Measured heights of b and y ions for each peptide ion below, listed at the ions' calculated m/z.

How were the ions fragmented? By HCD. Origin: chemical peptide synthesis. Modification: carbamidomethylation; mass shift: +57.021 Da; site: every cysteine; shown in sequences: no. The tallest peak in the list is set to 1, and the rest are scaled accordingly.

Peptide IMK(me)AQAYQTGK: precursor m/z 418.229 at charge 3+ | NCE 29
147.113 = 0.10 (y1+)
204.134 = 0.12 (y2+)
293.673 = 0.02 (b5++)
305.182 = 0.22 (y3+)
398.203 = 0.01 (y7++)
433.241 = 0.08 (y4+)
504.777 = 0.30 (y9++)
570.298 = 1.00 (y10++)
586.338 = 0.07 (b5+)
596.304 = 0.09 (y5+)
657.375 = 0.09 (b6+)
667.341 = 0.08 (y6+)
795.400 = 0.02 (y7+)
866.437 = 0.16 (y8+)

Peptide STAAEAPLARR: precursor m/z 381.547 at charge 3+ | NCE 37
175.119 = 0.68 (y1+)
189.087 = 0.23 (b2+)
201.632 = 0.02 (y3++)
258.174 = 0.03 (y4++)
260.124 = 0.02 (b3+)
306.701 = 0.85 (y5++)
331.220 = 0.02 (y2+)
342.219 = 1.00 (y6++)
402.257 = 0.10 (y3+)
406.741 = 0.29 (y7++)
442.259 = 0.57 (y8++)
477.778 = 0.49 (y9++)
515.341 = 0.09 (y4+)
612.394 = 0.33 (y5+)
683.431 = 0.10 (y6+)
812.474 = 0.03 (y7+)

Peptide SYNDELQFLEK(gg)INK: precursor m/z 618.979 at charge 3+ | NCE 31
147.113 = 0.15 (y1+)
251.103 = 0.45 (b2+)
261.156 = 0.50 (y2+)
374.240 = 0.22 (y3+)
429.756 = 0.10 (y6++)
480.173 = 0.05 (b4+)
503.290 = 0.09 (y7++)
567.319 = 0.07 (y8++)
609.215 = 0.18 (b5+)
616.378 = 0.47 (y4+)
623.861 = 0.06 (y9++)
688.383 = 0.10 (y10++)
722.299 = 0.09 (b6+)
745.420 = 1.00 (y5+)
745.896 = 0.18 (y11++)
802.918 = 0.36 (y12++)
850.358 = 0.10 (b7+)
858.504 = 0.69 (y6+)
997.426 = 0.08 (b8+)
1005.573 = 0.97 (y7+)
1133.631 = 0.43 (y8+)
1246.715 = 0.14 (y9+)

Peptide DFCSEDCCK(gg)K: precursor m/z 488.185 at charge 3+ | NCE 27
147.113 = 0.12 (y1+)
263.103 = 0.26 (b2+)
355.160 = 0.04 (y4++)
389.251 = 0.08 (y2+)
412.673 = 0.07 (y5++)
423.133 = 0.12 (b3+)
477.194 = 0.05 (y6++)
520.710 = 0.40 (y7++)
549.281 = 0.17 (y3+)
600.726 = 1.00 (y8++)
639.208 = 0.03 (b5+)
674.260 = 0.02 (y9++)
709.312 = 0.18 (y4+)
754.235 = 0.02 (b6+)
824.339 = 0.36 (y5+)
953.382 = 0.20 (y6+)
1040.414 = 0.09 (y7+)

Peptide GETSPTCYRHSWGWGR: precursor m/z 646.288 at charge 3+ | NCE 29
175.119 = 0.04 (y1+)
187.071 = 0.23 (b2+)
288.119 = 0.09 (b3+)
375.151 = 0.01 (b4+)
475.241 = 0.03 (y4+)
521.260 = 0.02 (y8++)
602.792 = 0.05 (y9++)
661.320 = 0.04 (y5+)
682.807 = 0.09 (y10++)
733.331 = 0.14 (y11++)
748.353 = 0.04 (y6+)
781.857 = 1.00 (y12++)
825.373 = 0.40 (y13++)
875.897 = 0.46 (y14++)
885.411 = 0.03 (y7+)

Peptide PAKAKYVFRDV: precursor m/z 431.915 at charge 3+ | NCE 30
118.086 = 0.04 (y1+)
169.097 = 0.15 (b2+)
233.113 = 0.02 (y2+)
248.666 = 0.17 (b5++)
297.192 = 0.07 (b3+)
318.179 = 0.04 (y5++)
330.197 = 0.24 (b6++)
368.229 = 0.11 (b4+)
379.732 = 0.16 (b7++)
389.214 = 0.08 (y3+)
399.711 = 0.02 (y6++)
463.758 = 0.06 (y7++)
496.324 = 0.07 (b5+)
499.277 = 0.09 (y8++)
536.283 = 1.00 (y4+)
563.324 = 0.35 (y9++)
598.843 = 0.68 (y10++)
635.351 = 0.69 (y5+)
659.388 = 0.04 (b6+)
798.414 = 0.44 (y6+)
926.509 = 0.11 (y7+)
997.547 = 0.18 (y8+)

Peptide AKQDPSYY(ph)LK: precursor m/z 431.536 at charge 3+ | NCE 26
147.113 = 0.10 (y1+)
200.139 = 0.10 (b2+)
222.116 = 0.10 (b4++)
260.197 = 0.18 (y2+)
270.642 = 0.09 (b5++)
314.158 = 0.12 (b6++)
328.198 = 0.04 (b3+)
333.649 = 0.12 (y4++)
395.690 = 0.01 (b7++)
425.691 = 0.27 (y6++)
443.225 = 0.53 (b4+)
503.227 = 0.72 (y3+)
540.278 = 0.07 (b5+)
611.281 = 0.10 (y9++)
627.310 = 0.17 (b6+)
666.290 = 1.00 (y4+)
753.322 = 0.37 (y5+)
790.373 = 0.01 (b7+)
850.375 = 0.11 (y6+)

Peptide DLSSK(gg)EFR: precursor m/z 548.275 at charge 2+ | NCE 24
175.119 = 0.08 (y1+)
229.118 = 0.38 (b2+)
316.150 = 0.11 (b3+)
322.187 = 0.15 (y2+)
347.188 = 0.02 (y4++)
390.704 = 0.08 (y5++)
434.220 = 0.78 (y6++)
451.230 = 0.12 (y3+)
490.762 = 0.14 (y7++)
645.320 = 0.03 (b5+)
693.368 = 0.14 (y4+)
774.363 = 0.06 (b6+)
780.400 = 0.37 (y5+)
867.432 = 1.00 (y6+)
921.431 = 0.04 (b7+)

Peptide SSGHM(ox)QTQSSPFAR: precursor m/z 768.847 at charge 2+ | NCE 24
175.119 = 0.38 (y1+)
369.152 = 0.70 (b4+)
490.277 = 0.73 (y4+)
516.187 = 0.54 (b5+)
577.309 = 0.32 (y5+)
644.246 = 0.36 (b6+)
653.304 = 0.70 (y11++)
664.341 = 0.59 (y6+)
681.815 = 1.00 (y12++)
725.331 = 0.32 (y13++)
745.293 = 0.27 (b7+)
792.400 = 0.28 (y7+)
893.448 = 0.56 (y8+)
1021.506 = 0.89 (y9+)
1047.416 = 0.37 (b10+)
1168.542 = 0.79 (y10+)
1362.574 = 0.29 (b13+)

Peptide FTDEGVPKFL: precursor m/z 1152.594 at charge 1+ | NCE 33
249.123 = 0.07 (b2+)
279.170 = 0.18 (y2+)
364.150 = 0.07 (b3+)
407.265 = 0.22 (y3+)
493.193 = 0.05 (b4+)
504.318 = 1.00 (y4+)
550.214 = 0.12 (b5+)
603.386 = 0.03 (y5+)
649.283 = 0.06 (b6+)
660.408 = 0.03 (y6+)
1021.499 = 0.09 (b9+)

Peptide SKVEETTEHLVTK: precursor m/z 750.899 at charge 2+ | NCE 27
147.113 = 0.11 (y1+)
216.134 = 0.89 (b2+)
248.160 = 0.56 (y2+)
315.203 = 0.44 (b3+)
347.229 = 0.22 (y3+)
444.245 = 0.22 (b4+)
460.313 = 0.22 (y4+)
521.246 = 0.11 (b9++)
573.288 = 0.22 (b5+)
577.788 = 0.22 (b10++)
597.372 = 0.22 (y5+)
627.322 = 0.33 (b11++)
643.335 = 0.56 (y11++)
677.846 = 0.22 (b12++)
726.414 = 0.11 (y6+)
827.462 = 0.22 (y7+)
904.426 = 0.11 (b8+)
928.510 = 0.56 (y8+)
1057.552 = 0.44 (y9+)
1154.569 = 0.33 (b10+)
1186.595 = 1.00 (y10+)
1253.637 = 0.56 (b11+)
1285.663 = 0.78 (y11+)
1354.685 = 0.11 (b12+)